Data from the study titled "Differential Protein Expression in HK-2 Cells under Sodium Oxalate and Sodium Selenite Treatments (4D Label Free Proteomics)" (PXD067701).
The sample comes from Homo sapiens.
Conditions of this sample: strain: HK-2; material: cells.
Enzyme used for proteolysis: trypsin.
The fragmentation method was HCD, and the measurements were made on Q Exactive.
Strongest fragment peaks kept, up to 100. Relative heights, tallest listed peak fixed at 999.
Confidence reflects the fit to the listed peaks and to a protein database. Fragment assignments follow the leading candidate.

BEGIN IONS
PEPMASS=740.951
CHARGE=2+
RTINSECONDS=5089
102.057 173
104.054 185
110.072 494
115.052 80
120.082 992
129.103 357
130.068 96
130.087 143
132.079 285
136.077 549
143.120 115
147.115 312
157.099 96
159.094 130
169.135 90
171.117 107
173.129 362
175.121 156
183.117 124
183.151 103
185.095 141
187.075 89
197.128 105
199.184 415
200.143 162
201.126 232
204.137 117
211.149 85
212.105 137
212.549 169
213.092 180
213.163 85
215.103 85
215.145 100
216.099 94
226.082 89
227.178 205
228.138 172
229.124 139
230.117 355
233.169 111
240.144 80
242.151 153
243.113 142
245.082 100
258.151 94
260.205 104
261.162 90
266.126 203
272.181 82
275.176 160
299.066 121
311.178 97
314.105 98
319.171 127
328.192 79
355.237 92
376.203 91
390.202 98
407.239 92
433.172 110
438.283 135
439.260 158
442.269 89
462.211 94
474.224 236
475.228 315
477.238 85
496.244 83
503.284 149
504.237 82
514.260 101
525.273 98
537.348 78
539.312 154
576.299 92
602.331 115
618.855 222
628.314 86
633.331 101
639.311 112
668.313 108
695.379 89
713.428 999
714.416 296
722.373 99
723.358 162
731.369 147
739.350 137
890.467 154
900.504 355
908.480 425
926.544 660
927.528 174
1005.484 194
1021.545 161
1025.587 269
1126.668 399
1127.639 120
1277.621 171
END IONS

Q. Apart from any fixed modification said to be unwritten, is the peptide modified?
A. None.

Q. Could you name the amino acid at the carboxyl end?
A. It is lysine (K).

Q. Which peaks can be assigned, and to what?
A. y1 (147.115), y3 (275.176), y4 (390.202), y5 (503.284), y7 (713.428), y9 (926.544), y11 (1126.668), b2 (227.178), b3 (355.237), y1-H2O (129.103), y1-NH3 (130.087), y2-H2O (200.143), y2-NH3 (201.126), y3-NH3 (258.151), y12-H2O^2 (618.855), b4-H2O (438.283), b4-NH3 (439.260), b5-H2O (537.348), a2 (199.184), int NVP (311.178), int LQTV (442.269)

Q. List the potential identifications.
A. LLQTVNVPIIDGAK 99%

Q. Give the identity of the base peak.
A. m/z 713.428 is identified as y7, representing the last 7 residues (PIIDGAK), charge 1+.

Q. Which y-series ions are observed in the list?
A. y1, y3, y4, y5, y7, y9 and y11.

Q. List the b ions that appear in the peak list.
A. b2 and b3.

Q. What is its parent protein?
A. A-kinase anchor protein 12 (AKAP12, Q02952), residues 1374 to 1387.